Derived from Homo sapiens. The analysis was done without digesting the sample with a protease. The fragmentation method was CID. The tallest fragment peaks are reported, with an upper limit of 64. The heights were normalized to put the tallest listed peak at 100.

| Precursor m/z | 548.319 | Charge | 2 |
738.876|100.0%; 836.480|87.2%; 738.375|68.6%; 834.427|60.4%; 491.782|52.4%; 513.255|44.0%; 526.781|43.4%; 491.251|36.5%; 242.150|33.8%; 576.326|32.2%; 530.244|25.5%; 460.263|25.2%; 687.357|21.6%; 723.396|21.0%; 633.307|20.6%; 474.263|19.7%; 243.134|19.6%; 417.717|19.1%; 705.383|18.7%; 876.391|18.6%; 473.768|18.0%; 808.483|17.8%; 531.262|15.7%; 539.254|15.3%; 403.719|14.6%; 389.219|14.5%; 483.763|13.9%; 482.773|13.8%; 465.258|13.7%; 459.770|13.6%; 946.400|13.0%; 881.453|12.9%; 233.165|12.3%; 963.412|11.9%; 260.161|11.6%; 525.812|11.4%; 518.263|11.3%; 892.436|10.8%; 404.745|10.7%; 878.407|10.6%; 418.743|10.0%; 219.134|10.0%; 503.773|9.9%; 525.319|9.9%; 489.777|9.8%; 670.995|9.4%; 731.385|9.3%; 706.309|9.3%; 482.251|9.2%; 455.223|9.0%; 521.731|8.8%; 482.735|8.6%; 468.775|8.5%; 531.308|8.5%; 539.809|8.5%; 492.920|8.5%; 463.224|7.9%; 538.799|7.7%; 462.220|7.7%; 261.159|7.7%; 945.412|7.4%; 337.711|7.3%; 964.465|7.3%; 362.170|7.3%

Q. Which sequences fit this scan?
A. {"SRFGKFIQL": "99%"}

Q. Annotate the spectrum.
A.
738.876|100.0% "n/a"; 836.480|87.2% "b7+"; 738.375|68.6% "n/a"; 834.427|60.4% "n/a"; 491.782|52.4% "n/a"; 513.255|44.0% "n/a"; 526.781|43.4% "n/a"; 491.251|36.5% "n/a"; 242.150|33.8% "y2-H2O+"; 576.326|32.2% "b5+"; 530.244|25.5% "n/a"; 460.263|25.2% "n/a"; 687.357|21.6% "n/a"; 723.396|21.0% "b6+"; 633.307|20.6% "n/a"; 474.263|19.7% "b8-NH3++"; 243.134|19.6% "y2-NH3+"; 417.717|19.1% "n/a"; 705.383|18.7% "b6-H2O+"; 876.391|18.6% "n/a"; 473.768|18.0% "b8-H2O++"; 808.483|17.8% "a7+"; 531.262|15.7% "n/a"; 539.254|15.3% "n/a"; 403.719|14.6% "n/a"; 389.219|14.5% "internal-FIQ"; 483.763|13.9% "n/a"; 482.773|13.8% "b8++"; 465.258|13.7% "n/a"; 459.770|13.6% "n/a"; 946.400|13.0% "n/a"; 881.453|12.9% "n/a"; 233.165|12.3% "n/a"; 963.412|11.9% "n/a"; 260.161|11.6% "y2+"; 525.812|11.4% "n/a"; 518.263|11.3% "n/a"; 892.436|10.8% "n/a"; 404.745|10.7% "n/a"; 878.407|10.6% "n/a"; 418.743|10.0% "b7++"; 219.134|10.0% "n/a"; 503.773|9.9% "n/a"; 525.319|9.9% "n/a"; 489.777|9.8% "n/a"; 670.995|9.4% "n/a"; 731.385|9.3% "n/a"; 706.309|9.3% "n/a"; 482.251|9.2% "n/a"; 455.223|9.0% "n/a"; 521.731|8.8% "n/a"; 482.735|8.6% "n/a"; 468.775|8.5% "n/a"; 531.308|8.5% "n/a"; 539.809|8.5% "prec-NH3++"; 492.920|8.5% "n/a"; 463.224|7.9% "n/a"; 538.799|7.7% "n/a"; 462.220|7.7% "n/a"; 261.159|7.7% "n/a"; 945.412|7.4% "n/a"; 337.711|7.3% "n/a"; 964.465|7.3% "n/a"; 362.170|7.3% "n/a"